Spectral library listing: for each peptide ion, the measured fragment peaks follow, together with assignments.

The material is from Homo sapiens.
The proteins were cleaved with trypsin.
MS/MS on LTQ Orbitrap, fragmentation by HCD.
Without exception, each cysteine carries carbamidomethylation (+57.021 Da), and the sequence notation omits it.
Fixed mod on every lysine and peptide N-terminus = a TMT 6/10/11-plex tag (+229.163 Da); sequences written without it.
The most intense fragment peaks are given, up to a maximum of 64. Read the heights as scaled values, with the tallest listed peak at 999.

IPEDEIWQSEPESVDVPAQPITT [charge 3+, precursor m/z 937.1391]
101.070   110 <immonium Q>
102.055   73 <y1-H2O>
110.071   213
120.080   39
141.102   49 <internal-PA-CO>
159.091   408 <immonium W>
169.097   96 <internal-PA>
173.506   246
183.149   450 <internal-PI-CO>
186.123   52
198.087   44
199.108   51 <internal-PE-CO>
203.102   57 <y2-H2O>
211.144   292 <internal-PI>
215.138   39 <internal-IT>
221.113   180 <y2>
226.118   37 <internal-QP>
227.102   219 <internal-PE>
230.170   149 <intact tag>
296.123   93 <internal-SEP-H2O>
297.155   514 <internal-PAQ>
298.118   124
312.192   197 <internal-PIT>
314.134   154 <internal-SEP>
315.145   161 <internal-WQ>
315.259   38 <a1>
327.128   46
340.187   46
343.254   379 <b1>
366.177   355
376.275   213
384.166   46
394.208   38 <internal-PAQP>
407.213   37
413.204   40 <internal-PESV>
413.239   107 <y4-H2O>
427.373   43
427.408   38
431.250   316 <y4>
464.213   53
507.293   118 <internal-PAQPI>
510.220   49
513.242   46
528.230   300 <internal-PESVD>
556.794   104
584.257   48 <internal-PEDEI>
599.305   44
608.340   41 <internal-PAQPIT>
627.296   156 <internal-PESVDV>
684.376   234 <b4>
716.427   120
727.397   140 <y7>
743.429   137
785.422   44 <a5>
813.418   569 <b5>
898.507   109 <a6>
926.502   999 <b6>
1084.583   54 <a7>
1112.583   269 <b7>
1240.639   134 <b8>
1327.665   39 <b9>
1360.750   50
1439.707   39
1456.720   169 <b10>
ID confidence: 99%